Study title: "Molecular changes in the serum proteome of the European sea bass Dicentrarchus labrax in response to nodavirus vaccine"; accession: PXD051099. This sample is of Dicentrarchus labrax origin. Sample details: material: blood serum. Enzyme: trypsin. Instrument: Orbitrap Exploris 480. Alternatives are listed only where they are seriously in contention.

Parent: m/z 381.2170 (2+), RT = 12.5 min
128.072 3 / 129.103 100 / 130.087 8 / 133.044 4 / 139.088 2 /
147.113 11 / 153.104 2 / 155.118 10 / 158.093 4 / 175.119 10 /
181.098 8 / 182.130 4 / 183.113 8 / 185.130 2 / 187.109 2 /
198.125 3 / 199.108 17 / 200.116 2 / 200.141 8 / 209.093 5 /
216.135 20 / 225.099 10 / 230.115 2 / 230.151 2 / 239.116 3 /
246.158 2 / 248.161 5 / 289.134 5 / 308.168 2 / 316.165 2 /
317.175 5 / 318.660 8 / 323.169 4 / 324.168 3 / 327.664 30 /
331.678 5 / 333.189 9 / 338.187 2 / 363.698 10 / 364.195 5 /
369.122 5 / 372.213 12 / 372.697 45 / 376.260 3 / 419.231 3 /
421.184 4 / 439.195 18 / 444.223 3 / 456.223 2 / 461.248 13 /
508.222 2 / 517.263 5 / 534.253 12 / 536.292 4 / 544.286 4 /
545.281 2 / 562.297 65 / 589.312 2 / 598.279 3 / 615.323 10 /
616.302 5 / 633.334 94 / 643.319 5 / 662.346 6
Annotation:
- y(1) +R, 175.119
- y(2) +A, 246.158
- y(3) +S, 333.189
- y(4) +Q, 461.248
- y(5) +T, 562.297
- y(6) +A, 633.334
- y(6)++, 317.175
- b(2) +KA, 200.141
- y(1)-NH3, 158.093
- y(3)-NH3, 316.165
- y(4)-NH3, 444.223
- y(5)-H2O, 544.286
- y(6)-H2O, 615.323
- y(6)-NH3, 616.302
- y(6)-H2O++, 308.168
- b(2)-H2O, 182.130
- b(2)-NH3, 183.113
- p-H2O++, 372.213
- int. TQ, 230.115
Candidate sequences: {"KATQSAR": 0.99}
Chemical formula: C30H56N12O11
Calculated mass: 760.4192 Da
Share of listed intensity explained: 39%
Protein match: Fucose binding lectin (B5AXH0)
Measured neutral mass: 760.419 Da
Residues the ladder does not order: none